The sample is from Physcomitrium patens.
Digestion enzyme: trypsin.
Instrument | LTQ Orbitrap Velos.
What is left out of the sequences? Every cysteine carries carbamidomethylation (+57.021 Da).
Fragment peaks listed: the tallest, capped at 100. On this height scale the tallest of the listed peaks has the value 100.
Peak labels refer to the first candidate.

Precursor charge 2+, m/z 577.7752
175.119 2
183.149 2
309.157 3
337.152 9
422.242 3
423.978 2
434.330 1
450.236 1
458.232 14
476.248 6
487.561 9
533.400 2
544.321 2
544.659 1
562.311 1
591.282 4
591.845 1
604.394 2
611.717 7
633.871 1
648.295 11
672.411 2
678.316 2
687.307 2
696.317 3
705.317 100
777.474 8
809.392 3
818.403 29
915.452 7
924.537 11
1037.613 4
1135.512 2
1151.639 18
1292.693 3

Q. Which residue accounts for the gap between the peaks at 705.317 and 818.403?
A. Taking the difference yields 113.086, in agreement with leucine or isoleucine (L/I), residue mass 113.084.

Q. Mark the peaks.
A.
* 175.119 = y1
* 476.248 = y4
* 648.295 = y6
* 705.317 = y7
* 818.403 = y8
* 915.452 = y9
* 458.232 = y9++
* 337.152 = b4
* 450.236 = b5
* 687.307 = y7-H2O
* 309.157 = a4
* 422.242 = a5

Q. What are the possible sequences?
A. [-17.0265]-QGAPLGGDSVDR
Confidence in the match: 0.99

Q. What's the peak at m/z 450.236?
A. Peak m/z 450.236 -> b5: the first 5 residues (QGAPL), charge 1+.

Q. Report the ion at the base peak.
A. Ion y7 is the peak at m/z 705.317: the last 7 residues (GGDSVDR), charge 1+.

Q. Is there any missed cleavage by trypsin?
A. Missed cleavages: none.

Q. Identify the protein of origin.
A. TCHQD class glutathione S-transferase (LOC112294325, A0A2K1L0V8), residues 204 to 215 (other genes whose proteins hold it: 3).